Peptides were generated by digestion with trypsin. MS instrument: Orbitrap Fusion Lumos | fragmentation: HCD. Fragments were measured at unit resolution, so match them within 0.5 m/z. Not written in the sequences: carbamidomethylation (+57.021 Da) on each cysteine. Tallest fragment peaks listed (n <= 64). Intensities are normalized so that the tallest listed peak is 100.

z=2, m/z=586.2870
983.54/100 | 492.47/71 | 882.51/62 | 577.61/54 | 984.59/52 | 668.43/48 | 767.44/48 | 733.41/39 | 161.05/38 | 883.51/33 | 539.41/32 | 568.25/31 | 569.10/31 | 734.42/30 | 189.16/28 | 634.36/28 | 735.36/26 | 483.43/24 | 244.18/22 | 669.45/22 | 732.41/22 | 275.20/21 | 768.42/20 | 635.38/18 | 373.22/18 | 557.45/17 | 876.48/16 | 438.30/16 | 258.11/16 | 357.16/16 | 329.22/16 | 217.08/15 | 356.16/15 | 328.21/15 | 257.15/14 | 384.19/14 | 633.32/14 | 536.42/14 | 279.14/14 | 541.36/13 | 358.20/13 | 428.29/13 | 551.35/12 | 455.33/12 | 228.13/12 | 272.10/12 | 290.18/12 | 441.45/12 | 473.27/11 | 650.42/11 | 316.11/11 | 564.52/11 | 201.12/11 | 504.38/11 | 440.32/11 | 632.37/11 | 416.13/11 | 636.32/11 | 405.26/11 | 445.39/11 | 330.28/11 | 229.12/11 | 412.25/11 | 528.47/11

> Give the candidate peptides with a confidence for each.
GMTDVETYKK
Assignment confidence: 99%

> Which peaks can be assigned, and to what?
y8 983.54
y8^2 492.47
y7 882.51
parent-H2O^2 577.61
y8 isotope 984.59
y5 668.43
y6 767.44
a2 161.05
y7 isotope 883.51
y4 539.41
b2 189.16
y5 isotope 669.45
y2 275.20
y6 isotope 768.42
y3 438.30
b6 633.32
b3-H2O 272.10
b3 290.18
y5-H2O 650.42
b5 or b9-H2O^2 504.38
b4 405.26